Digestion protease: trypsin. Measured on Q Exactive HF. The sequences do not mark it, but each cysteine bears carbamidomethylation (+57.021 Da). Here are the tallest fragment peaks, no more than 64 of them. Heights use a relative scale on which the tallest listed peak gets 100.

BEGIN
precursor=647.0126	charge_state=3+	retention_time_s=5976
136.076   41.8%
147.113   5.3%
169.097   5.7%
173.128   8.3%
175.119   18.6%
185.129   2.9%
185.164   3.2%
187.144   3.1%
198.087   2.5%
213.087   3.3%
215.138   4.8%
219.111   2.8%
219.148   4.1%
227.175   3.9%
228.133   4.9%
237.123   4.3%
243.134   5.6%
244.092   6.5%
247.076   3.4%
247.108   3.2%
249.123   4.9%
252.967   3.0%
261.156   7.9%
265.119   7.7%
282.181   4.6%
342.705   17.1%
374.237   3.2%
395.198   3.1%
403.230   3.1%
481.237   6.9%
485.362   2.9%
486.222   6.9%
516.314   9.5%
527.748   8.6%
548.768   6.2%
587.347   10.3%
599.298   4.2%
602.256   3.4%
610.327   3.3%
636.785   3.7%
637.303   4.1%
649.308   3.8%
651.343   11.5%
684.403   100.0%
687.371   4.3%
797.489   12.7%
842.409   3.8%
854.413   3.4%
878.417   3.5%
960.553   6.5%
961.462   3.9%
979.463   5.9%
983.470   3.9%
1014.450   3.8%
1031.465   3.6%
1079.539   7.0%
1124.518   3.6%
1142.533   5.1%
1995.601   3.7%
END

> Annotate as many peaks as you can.
175.119 -> y1, 403.230 -> y3, 516.314 -> y4, 587.347 -> y5, 684.403 -> y6, 342.705 -> y6++, 797.489 -> y7, 960.553 -> y8, 878.417 -> b7, 979.463 -> b8, 1142.533 -> b9, 961.462 -> b8-H2O, 481.237 -> b8-H2O++, 1124.518 -> b9-H2O, 265.119 -> a2, 169.097 -> internal PA, 185.129 -> internal AL, 215.138 -> internal EL-CO, 227.175 -> internal LL, 243.134 -> internal EL, 282.181 -> internal LPA, 136.076 -> imm(Y)

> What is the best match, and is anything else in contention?
YEKELSQTYLPALLDR
Posterior probability: 0.99
Competing matches: none

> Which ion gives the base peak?
Peak at m/z 684.403, assigned y6: the last 6 residues (PALLDR), charge 1+.

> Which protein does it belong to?
DUF445 family protein (BATR1942_02515, A0ABM5LUG1), residues 291 to 306.

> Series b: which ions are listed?
b7, b8 and b9.

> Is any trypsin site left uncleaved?
The peptide has 1, after K3.